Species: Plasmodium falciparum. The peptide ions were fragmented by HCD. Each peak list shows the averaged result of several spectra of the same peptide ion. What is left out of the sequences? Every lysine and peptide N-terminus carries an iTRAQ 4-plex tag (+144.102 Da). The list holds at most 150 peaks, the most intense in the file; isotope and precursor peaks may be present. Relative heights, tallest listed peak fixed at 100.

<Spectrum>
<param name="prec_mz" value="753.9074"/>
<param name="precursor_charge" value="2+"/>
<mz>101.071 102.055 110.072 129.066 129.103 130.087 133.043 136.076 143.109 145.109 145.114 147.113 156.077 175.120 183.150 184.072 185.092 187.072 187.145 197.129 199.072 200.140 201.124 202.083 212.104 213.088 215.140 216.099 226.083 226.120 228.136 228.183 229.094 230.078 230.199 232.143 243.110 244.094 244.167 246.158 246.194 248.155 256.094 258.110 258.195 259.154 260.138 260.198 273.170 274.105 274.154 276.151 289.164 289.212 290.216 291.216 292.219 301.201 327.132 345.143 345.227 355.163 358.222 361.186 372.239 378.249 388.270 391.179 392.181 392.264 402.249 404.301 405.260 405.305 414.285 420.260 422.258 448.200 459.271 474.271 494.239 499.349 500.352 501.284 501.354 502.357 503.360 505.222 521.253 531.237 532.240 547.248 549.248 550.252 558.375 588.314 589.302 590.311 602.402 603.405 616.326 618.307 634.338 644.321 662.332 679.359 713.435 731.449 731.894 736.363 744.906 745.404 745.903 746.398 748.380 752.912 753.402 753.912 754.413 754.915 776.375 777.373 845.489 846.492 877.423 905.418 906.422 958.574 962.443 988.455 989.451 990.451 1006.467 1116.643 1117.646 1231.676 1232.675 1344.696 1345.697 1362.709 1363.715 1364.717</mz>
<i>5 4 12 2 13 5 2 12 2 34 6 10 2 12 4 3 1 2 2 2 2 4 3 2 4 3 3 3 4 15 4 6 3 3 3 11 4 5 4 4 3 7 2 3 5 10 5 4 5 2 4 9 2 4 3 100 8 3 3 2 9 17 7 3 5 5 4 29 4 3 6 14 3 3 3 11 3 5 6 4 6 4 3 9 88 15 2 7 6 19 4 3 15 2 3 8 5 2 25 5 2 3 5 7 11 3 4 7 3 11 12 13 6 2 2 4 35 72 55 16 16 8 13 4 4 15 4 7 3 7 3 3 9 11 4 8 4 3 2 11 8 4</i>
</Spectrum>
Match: MDGTLNETPIK (confident)
Formula: C59[13C]6H111N15[15N]2O21S | Intensity explained: 63% | Bonds covered: 10 of 10
Fragment ions:
imm E 102.055
tag ion 145.109
int. TL-CO 187.145
int. TL-H2O 197.129
int. LN-CO 200.140
int. TL 215.140
int. NE-CO 216.099
int. NE-H2O 226.083
int. LN 228.136
int. NE 244.094
a1 248.155
int. DGT-H2O 256.094
int. DGT 274.105
b1 276.151
y1 291.216
y1 13C 292.219
int. NET-H2O 327.132
int. NET 345.143
b2 391.179
b2 13C 392.181
y2 404.301
y2 13C 405.305
b3 448.200
y3 501.354
y3 13C 502.357
y3 13C2 503.360
a4 521.253
b4-H2O 531.237
b4-H2O 13C 532.240
b4 549.248
b4 13C 550.252
y4 602.402
y4 13C 603.405
a5 634.338
b5-H2O 644.321
b5 662.332
y5-H2O 713.435
y5 731.449
parent-H2O++ 744.906
parent-NH3++ 745.404
parent-NH3++ 13C 745.903
parent-NH3++ 13C2 746.398
a6 748.380
parent++ 753.912
parent++ 13C 754.413
parent++ 13C2 754.915
b6 776.375
b6 13C 777.373
y6 845.489
y6 13C 846.492
a7 877.423
b7 905.418
b7 13C 906.422
y7 958.574
b8-H2O 988.455
b8-H2O 13C 989.451
b8-H2O 13C2 990.451
b8 1006.467
y9 1116.643
y9 13C 1117.646
y10 1231.676
y10 13C 1232.675